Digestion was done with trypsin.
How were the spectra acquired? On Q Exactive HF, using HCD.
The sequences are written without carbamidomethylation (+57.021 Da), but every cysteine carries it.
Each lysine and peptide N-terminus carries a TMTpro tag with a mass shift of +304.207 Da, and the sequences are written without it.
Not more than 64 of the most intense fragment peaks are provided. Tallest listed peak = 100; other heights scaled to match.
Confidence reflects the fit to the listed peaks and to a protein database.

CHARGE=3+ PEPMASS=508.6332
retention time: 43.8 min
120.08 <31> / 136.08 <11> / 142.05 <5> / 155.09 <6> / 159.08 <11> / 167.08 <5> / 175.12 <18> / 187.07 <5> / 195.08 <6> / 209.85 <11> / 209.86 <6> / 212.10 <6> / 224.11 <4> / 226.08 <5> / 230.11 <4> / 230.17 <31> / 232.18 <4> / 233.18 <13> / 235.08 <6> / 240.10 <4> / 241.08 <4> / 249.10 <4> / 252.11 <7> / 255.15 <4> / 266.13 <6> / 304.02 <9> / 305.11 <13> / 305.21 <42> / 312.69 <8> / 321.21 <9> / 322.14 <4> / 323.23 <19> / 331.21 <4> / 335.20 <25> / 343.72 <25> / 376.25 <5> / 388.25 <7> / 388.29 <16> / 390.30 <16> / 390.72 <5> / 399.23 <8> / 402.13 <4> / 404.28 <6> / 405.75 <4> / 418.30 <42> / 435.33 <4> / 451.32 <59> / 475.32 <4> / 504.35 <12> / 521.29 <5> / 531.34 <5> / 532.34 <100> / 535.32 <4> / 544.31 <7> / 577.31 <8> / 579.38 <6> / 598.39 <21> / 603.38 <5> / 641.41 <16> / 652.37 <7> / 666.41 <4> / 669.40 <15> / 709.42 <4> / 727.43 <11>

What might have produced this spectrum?
LNHQEFK
Probability correct: 99%

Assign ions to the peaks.
m/z 120.08: immonium F
m/z 224.11: internal NH-CO
m/z 252.11: internal NH
m/z 266.13: internal HQ
m/z 305.21: tag ion
m/z 335.20: b3^2
m/z 390.30: a1
m/z 390.72: b4-NH3^2
m/z 399.23: b4^2
m/z 418.30: b1
m/z 451.32: y1
m/z 504.35: a2
m/z 532.34: b2
m/z 598.39: y2
m/z 641.41: a3
m/z 652.37: b3-NH3
m/z 669.40: b3
m/z 709.42: y3-H2O
m/z 727.43: y3

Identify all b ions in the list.
b1, b2, b3 and b4.